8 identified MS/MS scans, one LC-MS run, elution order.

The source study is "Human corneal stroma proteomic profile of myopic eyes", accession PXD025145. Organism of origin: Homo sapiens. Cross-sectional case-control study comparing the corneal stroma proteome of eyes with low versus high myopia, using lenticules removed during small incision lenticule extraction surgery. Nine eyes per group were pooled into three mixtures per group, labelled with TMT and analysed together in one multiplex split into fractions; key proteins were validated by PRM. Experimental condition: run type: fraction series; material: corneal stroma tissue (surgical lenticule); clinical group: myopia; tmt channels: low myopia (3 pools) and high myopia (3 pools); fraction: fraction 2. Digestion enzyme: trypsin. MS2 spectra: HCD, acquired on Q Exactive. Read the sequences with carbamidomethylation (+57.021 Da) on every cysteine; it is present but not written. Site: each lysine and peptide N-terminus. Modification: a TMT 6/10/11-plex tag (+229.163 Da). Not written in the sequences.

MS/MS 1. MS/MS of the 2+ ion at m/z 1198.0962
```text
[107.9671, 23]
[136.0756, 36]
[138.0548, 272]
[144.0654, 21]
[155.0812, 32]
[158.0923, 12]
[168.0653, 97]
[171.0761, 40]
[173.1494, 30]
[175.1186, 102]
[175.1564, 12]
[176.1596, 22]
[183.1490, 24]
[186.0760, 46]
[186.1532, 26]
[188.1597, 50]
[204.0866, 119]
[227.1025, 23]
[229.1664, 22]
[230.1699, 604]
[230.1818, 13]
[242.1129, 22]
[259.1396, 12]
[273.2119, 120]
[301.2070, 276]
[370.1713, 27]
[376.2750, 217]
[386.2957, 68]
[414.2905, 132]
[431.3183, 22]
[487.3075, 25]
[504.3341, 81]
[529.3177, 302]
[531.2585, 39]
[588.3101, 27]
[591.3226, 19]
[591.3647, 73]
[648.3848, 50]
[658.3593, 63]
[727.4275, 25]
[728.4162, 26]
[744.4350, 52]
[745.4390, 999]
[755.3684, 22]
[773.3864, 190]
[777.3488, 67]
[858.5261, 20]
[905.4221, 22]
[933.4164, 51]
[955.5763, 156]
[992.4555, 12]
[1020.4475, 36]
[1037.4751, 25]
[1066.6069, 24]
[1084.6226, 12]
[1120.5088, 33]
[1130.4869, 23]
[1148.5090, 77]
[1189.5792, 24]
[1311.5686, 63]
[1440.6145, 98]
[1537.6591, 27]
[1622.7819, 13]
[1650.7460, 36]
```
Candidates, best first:
* AIDEDCSQYEPIPGSQK (firm, 99%)
Mods: only the fixed ones | Chemical formula: C97[13C]8H165N23[15N]2O36S | Calculated mass: 2394.1779 Da | Intensity explained: 77% | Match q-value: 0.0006
Peak labels:
Y immonium	136.0756
internal PG	155.0812
internal EP	227.1025
whole tag	230.1699
internal PGS	242.1129
a1	273.2119
b1	301.2070
internal PGSQ	370.1713
y1	376.2750
a2	386.2957
b2	414.2905
y2-NH3	487.3075
y2	504.3341
b3	529.3177
y3	591.3647
y4	648.3848
b4	658.3593
y5-H2O	727.4275
y5-NH3	728.4162
y5	745.4390
b5-H2O	755.3684
b5	773.3864
y6	858.5261
a6	905.4221
b6	933.4164
y7	955.5763
a7	992.4555
b7	1020.4475
y8-H2O	1066.6069
y8	1084.6226
a8	1120.5088
b8-H2O	1130.4869
b8	1148.5090
precursor-NH3++	1189.5792
b9	1311.5686
b10	1440.6145
b11	1537.6591
b12	1650.7460

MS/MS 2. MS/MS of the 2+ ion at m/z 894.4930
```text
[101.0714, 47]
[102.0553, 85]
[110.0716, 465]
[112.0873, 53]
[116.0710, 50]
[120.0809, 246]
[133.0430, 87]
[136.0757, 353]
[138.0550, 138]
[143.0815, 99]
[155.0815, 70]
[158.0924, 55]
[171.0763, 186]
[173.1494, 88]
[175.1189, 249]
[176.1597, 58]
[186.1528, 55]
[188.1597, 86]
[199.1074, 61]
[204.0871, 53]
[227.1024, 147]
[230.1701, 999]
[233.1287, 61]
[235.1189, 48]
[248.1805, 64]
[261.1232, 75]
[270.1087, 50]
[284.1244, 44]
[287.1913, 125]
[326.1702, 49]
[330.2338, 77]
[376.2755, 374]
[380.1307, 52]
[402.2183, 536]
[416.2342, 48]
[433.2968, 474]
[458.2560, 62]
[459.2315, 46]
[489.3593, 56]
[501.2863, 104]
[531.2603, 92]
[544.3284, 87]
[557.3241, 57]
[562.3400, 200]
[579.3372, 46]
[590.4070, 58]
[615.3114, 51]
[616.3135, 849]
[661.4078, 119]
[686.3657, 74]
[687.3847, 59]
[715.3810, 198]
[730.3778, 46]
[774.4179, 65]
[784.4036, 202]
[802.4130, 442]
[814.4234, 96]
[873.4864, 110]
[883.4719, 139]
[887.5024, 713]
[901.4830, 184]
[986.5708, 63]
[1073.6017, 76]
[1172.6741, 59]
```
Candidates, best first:
* GDVDVSVPEVEGK (firm, 99%)
Mods: only the fixed ones | Chemical formula: C72[13C]8H132N16[15N]2O27 | Calculated mass: 1786.9718 Da | Intensity explained: 64% | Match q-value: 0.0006
Peak labels:
E immonium	102.0553
internal PE-CO	199.1074
internal PE	227.1024
whole tag	230.1701
b1	287.1913
internal VPE	326.1702
y1	376.2755
b2	402.2183
y2	433.2968
b3	501.2863
y3-H2O	544.3284
y3	562.3400
b4	616.3135
y4	661.4078
a5	687.3847
b5	715.3810
a6	774.4179
b6-H2O	784.4036
b6	802.4130
a7	873.4864
b7-H2O	883.4719
y6	887.5024
b7	901.4830
y7	986.5708
y8	1073.6017
y9	1172.6741

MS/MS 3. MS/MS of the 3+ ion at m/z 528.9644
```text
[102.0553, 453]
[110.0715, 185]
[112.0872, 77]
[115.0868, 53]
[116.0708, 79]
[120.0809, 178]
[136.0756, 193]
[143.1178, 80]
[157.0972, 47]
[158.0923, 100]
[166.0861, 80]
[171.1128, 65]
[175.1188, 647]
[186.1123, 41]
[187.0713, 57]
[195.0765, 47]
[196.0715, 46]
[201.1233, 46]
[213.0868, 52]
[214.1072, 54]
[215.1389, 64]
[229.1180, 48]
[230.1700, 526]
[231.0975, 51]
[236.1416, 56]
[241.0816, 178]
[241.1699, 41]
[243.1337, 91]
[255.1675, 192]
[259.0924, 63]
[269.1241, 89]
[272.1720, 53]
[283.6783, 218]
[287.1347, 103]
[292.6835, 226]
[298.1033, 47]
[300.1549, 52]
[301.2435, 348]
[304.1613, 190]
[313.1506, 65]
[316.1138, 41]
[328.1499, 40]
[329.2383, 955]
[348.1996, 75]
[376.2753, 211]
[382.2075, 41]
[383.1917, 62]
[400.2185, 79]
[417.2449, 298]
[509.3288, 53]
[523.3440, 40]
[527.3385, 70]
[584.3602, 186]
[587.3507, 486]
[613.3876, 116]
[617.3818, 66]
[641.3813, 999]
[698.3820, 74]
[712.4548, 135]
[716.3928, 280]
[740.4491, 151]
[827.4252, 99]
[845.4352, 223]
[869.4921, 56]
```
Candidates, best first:
* VPTGGVEEGLLER (firm, 99%)
Mods: only the fixed ones | Chemical formula: C66[13C]4H118N17[15N]O23 | Calculated mass: 1583.8722 Da | Intensity explained: 76% | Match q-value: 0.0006
Peak labels:
E immonium	102.0553
R-NH3 immonium	112.0872
internal GL-CO	143.1178
internal GV	157.0972
y1-NH3	158.0923
internal GL	171.1128
y1	175.1188
internal EG	187.0713
internal VE-CO	201.1233
internal LE-CO	215.1389
internal VE	229.1180
whole tag	230.1700
internal EE-CO	231.0975
internal EE-H2O	241.0816
internal LE	243.1337
internal EE	259.0924
y2-NH3	287.1347
internal EEG-H2O	298.1033
internal EGL	300.1549
a1	301.2435
y2	304.1613
internal PTGG	313.1506
internal EEG	316.1138
b1	329.2383
y3-NH3	400.2185
y3	417.2449
b3-H2O	509.3288
b3	527.3385
b4	584.3602
y5	587.3507
a5	613.3876
b5	641.3813
y6-H2O	698.3820
a6	712.4548
y6	716.3928
b6	740.4491
y7-H2O	827.4252
y7	845.4352
b7	869.4921

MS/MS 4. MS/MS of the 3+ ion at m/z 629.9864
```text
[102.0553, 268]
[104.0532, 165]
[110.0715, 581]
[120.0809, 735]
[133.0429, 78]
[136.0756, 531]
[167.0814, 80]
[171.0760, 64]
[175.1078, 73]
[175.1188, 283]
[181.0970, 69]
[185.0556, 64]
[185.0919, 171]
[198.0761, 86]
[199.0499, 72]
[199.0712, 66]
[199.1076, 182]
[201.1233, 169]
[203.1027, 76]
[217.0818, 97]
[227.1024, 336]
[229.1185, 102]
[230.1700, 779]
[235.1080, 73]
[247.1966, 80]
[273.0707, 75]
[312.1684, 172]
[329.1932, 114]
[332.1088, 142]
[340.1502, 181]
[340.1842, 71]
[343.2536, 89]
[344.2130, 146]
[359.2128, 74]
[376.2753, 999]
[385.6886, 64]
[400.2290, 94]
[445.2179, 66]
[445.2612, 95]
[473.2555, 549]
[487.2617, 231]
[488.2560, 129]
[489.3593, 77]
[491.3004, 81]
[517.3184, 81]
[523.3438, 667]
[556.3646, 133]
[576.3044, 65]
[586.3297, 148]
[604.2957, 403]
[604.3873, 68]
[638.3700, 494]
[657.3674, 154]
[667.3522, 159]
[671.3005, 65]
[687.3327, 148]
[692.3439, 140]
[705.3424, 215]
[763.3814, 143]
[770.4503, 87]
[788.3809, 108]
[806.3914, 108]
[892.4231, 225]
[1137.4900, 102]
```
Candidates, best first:
* NEMTTTDDLDFK (firm, 99%)
Mods: only the fixed ones | Chemical formula: C75[13C]8H132N16[15N]2O29S | Calculated mass: 1886.9337 Da | Intensity explained: 56% | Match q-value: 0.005
Peak labels:
E immonium	102.0553
M immonium	104.0532
F immonium	120.0809
internal TT-CO	175.1078
internal TT-H2O	185.0919
internal TD-H2O	199.0712
internal DL-CO	201.1233
internal TT	203.1027
internal TD	217.0818
internal DL	229.1185
whole tag	230.1700
internal TDD	332.1088
b1	344.2130
y1	376.2753
a2	445.2612
b2	473.2555
y2	523.3438
a3	576.3044
b3	604.2957
y3	638.3700
b4-H2O	687.3327
b4	705.3424
b5-H2O	788.3809
b5	806.3914
b8	1137.4900

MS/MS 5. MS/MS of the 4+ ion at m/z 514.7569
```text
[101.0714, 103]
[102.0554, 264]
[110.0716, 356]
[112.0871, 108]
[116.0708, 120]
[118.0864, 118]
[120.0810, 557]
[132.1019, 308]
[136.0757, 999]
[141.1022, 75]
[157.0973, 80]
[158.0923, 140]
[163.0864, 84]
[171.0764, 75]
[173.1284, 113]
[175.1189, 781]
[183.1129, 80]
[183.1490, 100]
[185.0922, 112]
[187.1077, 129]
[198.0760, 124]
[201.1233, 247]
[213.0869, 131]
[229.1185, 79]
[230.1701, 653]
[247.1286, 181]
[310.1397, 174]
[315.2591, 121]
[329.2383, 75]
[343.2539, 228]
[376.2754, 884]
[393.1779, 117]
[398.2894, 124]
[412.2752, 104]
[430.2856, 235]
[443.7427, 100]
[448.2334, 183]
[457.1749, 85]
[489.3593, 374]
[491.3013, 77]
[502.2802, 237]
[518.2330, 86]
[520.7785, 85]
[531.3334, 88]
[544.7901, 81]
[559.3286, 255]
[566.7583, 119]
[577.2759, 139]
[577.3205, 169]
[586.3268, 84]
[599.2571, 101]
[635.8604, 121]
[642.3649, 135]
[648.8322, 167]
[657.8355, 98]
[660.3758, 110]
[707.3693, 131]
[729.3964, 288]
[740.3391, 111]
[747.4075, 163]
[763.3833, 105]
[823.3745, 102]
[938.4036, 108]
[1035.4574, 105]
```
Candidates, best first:
* ISETSLPPDM[Oxidation]YECLR (good, 90%)
Mods: oxidation on M10 | Chemical formula: C85[13C]4H143N20[15N]O30S2 | Calculated mass: 2054.9856 Da | Intensity explained: 47% | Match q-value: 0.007
Peak labels:
E immonium	102.0554
R-NH3 immonium	112.0871
Y immonium	136.0757
y1-NH3	158.0923
y1	175.1189
whole tag	230.1701
internal PPD	310.1397
a1	315.2591
b1	343.2539
b2-H2O	412.2752
b2	430.2856
y3	448.2334
internal PPDM[Oxidation]	457.1749
a3	531.3334
b3	559.3286
y4	577.2759
b4-H2O	642.3649
b4	660.3758
b5-H2O	729.3964
y5	740.3391
b5	747.4075
y6-CH4SO	823.3745
y7-CH4SO	938.4036
y8-CH4SO	1035.4574

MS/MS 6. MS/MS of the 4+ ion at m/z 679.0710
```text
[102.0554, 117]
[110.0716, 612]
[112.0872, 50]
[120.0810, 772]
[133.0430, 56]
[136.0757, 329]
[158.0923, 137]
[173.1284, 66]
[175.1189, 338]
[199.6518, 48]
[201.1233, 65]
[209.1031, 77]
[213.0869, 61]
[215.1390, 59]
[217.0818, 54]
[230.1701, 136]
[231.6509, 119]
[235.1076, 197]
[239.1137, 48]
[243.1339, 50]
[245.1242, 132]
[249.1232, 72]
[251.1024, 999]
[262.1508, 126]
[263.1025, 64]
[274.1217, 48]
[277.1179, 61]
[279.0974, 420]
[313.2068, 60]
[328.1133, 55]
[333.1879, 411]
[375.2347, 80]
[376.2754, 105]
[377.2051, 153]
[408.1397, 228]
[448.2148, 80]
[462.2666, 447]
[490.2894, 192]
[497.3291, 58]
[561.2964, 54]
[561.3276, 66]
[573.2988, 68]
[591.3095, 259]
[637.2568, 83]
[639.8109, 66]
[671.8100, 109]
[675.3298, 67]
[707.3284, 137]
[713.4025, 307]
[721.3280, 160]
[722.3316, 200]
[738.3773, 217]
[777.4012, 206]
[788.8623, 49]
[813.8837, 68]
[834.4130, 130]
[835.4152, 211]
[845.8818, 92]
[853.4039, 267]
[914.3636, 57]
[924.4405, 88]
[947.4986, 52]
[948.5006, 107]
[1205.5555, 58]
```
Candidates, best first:
* M[Oxidation]IATDPDDTHAYNVADFESLSR (firm, 99%)
Mods: oxidation on M1 | Chemical formula: C113[13C]4H178N29[15N]O42S | Calculated mass: 2712.2540 Da | Intensity explained: 63% | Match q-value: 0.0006
Peak labels:
E immonium	102.0554
H immonium	110.0716
R-NH3 immonium	112.0872
F immonium	120.0810
Y immonium	136.0757
y1-NH3	158.0923
internal SL-CO	173.1284
y1	175.1189
internal SL	201.1233
internal HA	209.1031
internal DP	213.0869
internal TD	217.0818
whole tag	230.1701
internal AY	235.1076
internal TH	239.1137
y2-NH3	245.1242
internal FE-CO	249.1232
y2	262.1508
internal DF	263.1025
internal FE	277.1179
internal DPD	328.1133
y3	375.2347
b1	377.2051
y4	462.2666
b2	490.2894
b3-CH4SO	497.3291
b3	561.3276
y5-H2O	573.2988
y5	591.3095
internal PDDTHA	637.2568
b10++	671.8100
b11++	707.3284
b5-CH4SO	713.4025
y6	738.3773
b5	777.4012
b12++	788.8623
b13++	845.8818
y7	853.4039
y8	924.4405
b9	1205.5555

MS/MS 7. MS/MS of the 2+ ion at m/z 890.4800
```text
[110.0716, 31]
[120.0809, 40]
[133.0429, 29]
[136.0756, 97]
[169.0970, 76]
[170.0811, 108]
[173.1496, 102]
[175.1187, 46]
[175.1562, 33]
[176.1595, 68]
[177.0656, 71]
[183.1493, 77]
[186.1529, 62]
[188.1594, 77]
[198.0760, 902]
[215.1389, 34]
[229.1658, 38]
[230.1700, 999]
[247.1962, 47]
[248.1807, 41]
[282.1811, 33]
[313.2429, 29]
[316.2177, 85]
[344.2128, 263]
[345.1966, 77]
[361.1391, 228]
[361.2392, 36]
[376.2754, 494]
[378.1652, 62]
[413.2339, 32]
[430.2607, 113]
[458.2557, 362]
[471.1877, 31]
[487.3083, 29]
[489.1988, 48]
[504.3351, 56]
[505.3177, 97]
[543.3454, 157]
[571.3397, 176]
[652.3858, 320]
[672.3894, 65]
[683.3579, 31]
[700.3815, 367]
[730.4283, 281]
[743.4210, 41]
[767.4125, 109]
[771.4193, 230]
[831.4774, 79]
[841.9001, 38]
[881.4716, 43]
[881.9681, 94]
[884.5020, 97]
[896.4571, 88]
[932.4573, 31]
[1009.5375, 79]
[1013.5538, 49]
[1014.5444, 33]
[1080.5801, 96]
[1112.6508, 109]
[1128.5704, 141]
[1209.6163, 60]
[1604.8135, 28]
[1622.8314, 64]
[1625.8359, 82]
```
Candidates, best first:
* NNLEALEDFEK (firm, 99%)
Mods: only the fixed ones | Chemical formula: C73[13C]8H128N16[15N]2O26 | Calculated mass: 1778.9456 Da | Intensity explained: 59% | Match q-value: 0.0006
Peak labels:
F immonium	120.0809
whole tag	230.1700
a1	316.2177
b1	344.2128
y1	376.2754
a2	430.2607
b2	458.2557
y2-H2O	487.3083
y2	505.3177
a3	543.3454
b3	571.3397
y3	652.3858
a4	672.3894
b4-NH3	683.3579
b4	700.3815
a5	743.4210
y4	767.4125
b5	771.4193
precursor-H2O++	881.4716
precursor-NH3++	881.9681
b6	884.5020
y5	896.4571
y6	1009.5375
b7	1013.5538
y7	1080.5801
b8	1128.5704
y8	1209.6163

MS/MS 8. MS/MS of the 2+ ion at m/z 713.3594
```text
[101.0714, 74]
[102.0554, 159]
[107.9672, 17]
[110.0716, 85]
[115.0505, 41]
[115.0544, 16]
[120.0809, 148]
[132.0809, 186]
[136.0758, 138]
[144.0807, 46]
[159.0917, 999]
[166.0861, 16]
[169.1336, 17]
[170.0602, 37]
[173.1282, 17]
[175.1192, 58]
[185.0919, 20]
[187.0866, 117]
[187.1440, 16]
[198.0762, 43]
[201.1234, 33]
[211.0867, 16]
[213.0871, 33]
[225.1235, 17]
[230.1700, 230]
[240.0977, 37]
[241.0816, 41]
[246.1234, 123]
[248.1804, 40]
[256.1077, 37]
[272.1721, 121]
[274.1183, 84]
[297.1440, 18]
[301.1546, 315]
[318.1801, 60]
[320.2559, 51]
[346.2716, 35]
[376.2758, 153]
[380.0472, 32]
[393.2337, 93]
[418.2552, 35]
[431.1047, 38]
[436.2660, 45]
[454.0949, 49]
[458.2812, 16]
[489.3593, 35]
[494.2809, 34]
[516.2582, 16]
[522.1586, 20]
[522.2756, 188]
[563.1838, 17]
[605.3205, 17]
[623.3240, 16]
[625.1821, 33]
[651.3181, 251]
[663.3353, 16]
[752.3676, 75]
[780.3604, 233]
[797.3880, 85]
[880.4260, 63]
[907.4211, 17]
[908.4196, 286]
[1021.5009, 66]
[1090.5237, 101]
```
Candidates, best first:
* YEEEQLSWL (firm, 99%)
Mods: only the fixed ones | Chemical formula: C63[13C]4H97N12[15N]O21 | Calculated mass: 1424.7027 Da | Intensity explained: 60% | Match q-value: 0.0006
Peak labels:
Q immonium	101.0714
E immonium	102.0554
Y immonium	136.0758
W immonium	159.0917
internal LS-CO	173.1282
internal LS	201.1234
whole tag	230.1700
internal SW-CO	246.1234
internal SW-H2O	256.1077
internal SW	274.1183
y2	318.1801
b1	393.2337
a2	494.2809
b2	522.2756
a3	623.3240
b3	651.3181
a4	752.3676
b4	780.3604
a5	880.4260
b5	908.4196
b6	1021.5009
b7-H2O	1090.5237